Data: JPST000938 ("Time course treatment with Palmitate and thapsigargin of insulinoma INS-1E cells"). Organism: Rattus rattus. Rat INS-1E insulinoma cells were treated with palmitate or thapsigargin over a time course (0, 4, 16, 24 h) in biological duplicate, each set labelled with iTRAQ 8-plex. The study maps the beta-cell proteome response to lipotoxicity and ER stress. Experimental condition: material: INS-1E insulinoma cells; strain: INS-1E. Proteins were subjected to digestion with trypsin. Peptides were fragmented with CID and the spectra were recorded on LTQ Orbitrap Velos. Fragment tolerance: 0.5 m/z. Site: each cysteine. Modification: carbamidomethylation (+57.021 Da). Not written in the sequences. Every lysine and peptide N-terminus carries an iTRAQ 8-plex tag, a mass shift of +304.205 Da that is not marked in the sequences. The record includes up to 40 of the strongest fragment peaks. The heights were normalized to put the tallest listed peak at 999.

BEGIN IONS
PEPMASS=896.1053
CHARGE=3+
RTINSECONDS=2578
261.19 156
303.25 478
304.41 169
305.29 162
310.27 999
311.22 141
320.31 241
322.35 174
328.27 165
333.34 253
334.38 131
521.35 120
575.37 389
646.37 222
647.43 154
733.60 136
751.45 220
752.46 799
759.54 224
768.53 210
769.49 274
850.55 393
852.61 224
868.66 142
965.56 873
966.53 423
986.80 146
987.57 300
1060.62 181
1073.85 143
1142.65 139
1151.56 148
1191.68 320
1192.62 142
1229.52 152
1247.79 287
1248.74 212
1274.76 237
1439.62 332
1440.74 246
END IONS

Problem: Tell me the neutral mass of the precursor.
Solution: Evaluating 3 × (m/z − 1.00728) gives 2685.294 Da.

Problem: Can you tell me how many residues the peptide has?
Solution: Residues: 21.

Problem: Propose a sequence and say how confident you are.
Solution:
#1 AEM(ox)VVDPETM(ox)PYLDIANQTGR (99%)

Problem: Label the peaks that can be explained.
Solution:
965.56 b6
966.53 b6 M+1
850.55 b5 or b12^2+
575.37 y5
1439.62 b10
1191.68 b8
987.57 y9
1247.79 y11 or b20-H2O^2+
333.34 y3
1440.74 b10 M+1
1274.76 b9-H2O
852.61 y15-H2O^2+
759.54 y7
646.37 y6
751.45 b4
1192.62 b8 M+1